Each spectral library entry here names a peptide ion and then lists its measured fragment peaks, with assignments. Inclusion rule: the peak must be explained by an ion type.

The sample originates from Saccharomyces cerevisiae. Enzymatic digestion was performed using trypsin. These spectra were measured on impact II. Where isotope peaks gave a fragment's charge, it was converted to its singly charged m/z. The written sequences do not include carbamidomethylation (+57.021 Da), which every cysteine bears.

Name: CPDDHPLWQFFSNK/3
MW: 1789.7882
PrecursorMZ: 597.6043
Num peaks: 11
348.187 141 y3
495.254 155 y4
575.242 284 b9 2+
625.198 327 b5
642.323 135 y5
807.343 193 a7
835.341 251 b7
1512.634 110 b12-H2O
1533.714 96 y12
1630.761 310 y13
1790.793 999 parent
Reliability: 0.99

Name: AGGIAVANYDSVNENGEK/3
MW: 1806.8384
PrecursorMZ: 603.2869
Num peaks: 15
242.149 296 int. GIA
271.177 266 a4
276.156 120 y2
299.170 270 b4
370.210 331 b5
441.284 245 a6
447.224 136 y4
469.275 270 b6
576.267 206 y5
637.329 118 b8-NH3
654.346 114 b8
690.306 999 y6
789.375 141 y7
876.408 245 y8
991.438 283 y9
Reliability: 0.99